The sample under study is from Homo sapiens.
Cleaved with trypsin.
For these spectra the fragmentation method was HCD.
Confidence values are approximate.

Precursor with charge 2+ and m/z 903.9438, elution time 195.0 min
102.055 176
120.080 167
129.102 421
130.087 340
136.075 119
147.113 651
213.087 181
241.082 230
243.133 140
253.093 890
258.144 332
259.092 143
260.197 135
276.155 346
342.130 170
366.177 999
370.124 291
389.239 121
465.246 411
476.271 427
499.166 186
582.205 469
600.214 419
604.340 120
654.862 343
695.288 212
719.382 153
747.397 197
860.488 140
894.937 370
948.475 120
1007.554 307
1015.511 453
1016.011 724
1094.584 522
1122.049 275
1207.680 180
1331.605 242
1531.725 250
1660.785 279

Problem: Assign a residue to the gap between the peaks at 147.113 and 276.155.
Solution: The interval measures 129.042 and matches glutamate (E), residue mass 129.043.

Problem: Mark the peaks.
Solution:
y1 +K: 147.113
y2 +E: 276.155
y3 +L: 389.239
y4 +S: 476.271
y6 +RD: 747.397
y7 +I: 860.488
y8 +F: 1007.554
y9 +S: 1094.584
y10++ +L: 604.340
y11++ +T: 654.862
y12++ +E: 719.382
b2 +[Gln->pyro-Glu]-QE: 241.082
b3 +E: 370.124
b4 +E: 499.166
b5 +T: 600.214
b11: 1331.605
b13 +SL: 1531.725
b14 +E: 1660.785
y1-H2O: 129.102
y1-NH3: 130.087
y2-H2O: 258.144
b5-H2O: 582.205
b6-H2O: 695.288
a2: 213.087
a3: 342.130
precursor-H2O++: 894.937
internal LE: 243.133
internal EE: 259.092
Imm-E: 102.055
Imm-F: 120.080

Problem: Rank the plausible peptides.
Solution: [Gln->pyro-Glu]-QEEETLSFIRDSLEK [confident, 99%]